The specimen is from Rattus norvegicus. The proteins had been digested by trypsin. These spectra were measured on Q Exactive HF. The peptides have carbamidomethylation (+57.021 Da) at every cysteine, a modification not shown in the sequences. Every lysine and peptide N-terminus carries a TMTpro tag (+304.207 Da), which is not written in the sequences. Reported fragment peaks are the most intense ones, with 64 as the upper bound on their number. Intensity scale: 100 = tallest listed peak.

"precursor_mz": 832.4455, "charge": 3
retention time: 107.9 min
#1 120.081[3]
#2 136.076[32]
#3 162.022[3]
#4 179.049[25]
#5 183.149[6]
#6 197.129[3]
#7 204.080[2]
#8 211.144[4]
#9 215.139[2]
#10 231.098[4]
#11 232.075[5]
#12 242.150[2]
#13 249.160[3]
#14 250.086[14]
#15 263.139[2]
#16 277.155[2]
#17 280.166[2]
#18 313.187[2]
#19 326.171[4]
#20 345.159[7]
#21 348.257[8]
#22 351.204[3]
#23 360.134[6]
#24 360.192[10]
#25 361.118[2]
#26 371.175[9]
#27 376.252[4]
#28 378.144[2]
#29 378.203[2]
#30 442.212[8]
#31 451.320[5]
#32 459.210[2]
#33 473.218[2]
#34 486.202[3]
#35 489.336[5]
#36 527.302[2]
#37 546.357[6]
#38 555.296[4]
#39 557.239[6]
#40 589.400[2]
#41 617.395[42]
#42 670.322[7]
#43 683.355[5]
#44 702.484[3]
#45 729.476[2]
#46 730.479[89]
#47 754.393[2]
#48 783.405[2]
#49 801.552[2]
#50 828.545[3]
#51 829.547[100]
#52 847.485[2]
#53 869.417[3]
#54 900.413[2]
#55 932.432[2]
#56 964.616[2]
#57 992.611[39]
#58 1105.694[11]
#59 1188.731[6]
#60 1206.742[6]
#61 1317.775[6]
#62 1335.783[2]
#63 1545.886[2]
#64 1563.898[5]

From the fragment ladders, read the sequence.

The neutral mass of the precursor (m/z 832.4455, 3+) is 2494.315 Da.

y series | from C-terminus | start H2O + H+ (19.018):
y1 179.049: +160.031 = C(+57.02)
y2 250.086: +71.037 = A
y3 378.144: +128.058 = Q
y 932.432: +554.288 = residues not identified by this step
The last y ion falls 1562.89 short of MH+, which corresponds to residues not identified by this step

With a proton (1.007) as the starting point, the b ladder from the N-terminus reads:
b1 376.252: +375.245 = A with the terminal +304.21
b2 489.336: +113.084 = L/I
b3 546.357: +57.021 = G
b4 617.395: +71.038 = A
b5 730.479: +113.084 = L/I
b6 829.547: +99.068 = V
b7 992.611: +163.064 = Y
b8 1105.694: +113.083 = L/I
b9 1206.742: +101.048 = T
b10 1335.783: +129.041 = E
b12 1563.898: +228.115 = possibly D + L/I, or E + V

Combined: ALGALVYLTE(228.115 Da)(554.288 Da)QAC. These steps give only the mass of each gap. Mass does not tell L from I, so L stands for either.

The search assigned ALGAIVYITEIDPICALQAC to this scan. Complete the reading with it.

ID weighs 228.111, for the gap of 228.115.
PIC(cam)AL weighs 554.289, for the gap of 554.288.
Whole peptide: calculated 2494.314 Da, measured 2494.315.

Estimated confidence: confident
Marked peaks: 179.049 y1 +C, 250.086 y2 +A, 378.144 y3 +Q, 932.432 y8, 376.252 b1 +A, 489.336 b2 +L, 546.357 b3 +G, 617.395 b4 +A, 730.479 b5 +I, 829.547 b6 +V, 992.611 b7 +Y, 1105.694 b8 +I, 1206.742 b9 +T, 1335.783 b10 +E, 1563.898 b12 +ID, 232.075 y2-H2O, 360.134 y3-H2O, 361.118 y3-NH3, 473.218 y4-H2O, 1188.731 b9-H2O, 1317.775 b10-H2O, 1545.886 b12-H2O, 348.257 a1, 589.400 a4, 702.484 a5, 801.552 a6, 964.616 a7, 183.149 internal PI-CO, 197.129 internal IT-H2O, 211.144 internal PI, 215.139 internal IT, 231.098 internal TE, 242.150 internal LQ, 249.160 internal YI-CO, 263.139 internal VY, 277.155 internal YI, 313.187 internal ALQ, 326.171 internal IDP, 345.159 internal ICA, 360.192 internal YIT-H2O, 371.175 internal PIC, 378.203 internal YIT, 442.212 internal PICA, 459.210 internal TEID, 486.202 internal DPIC, 555.296 internal PICAL, 683.355 internal PICALQ, 136.076 Y immonium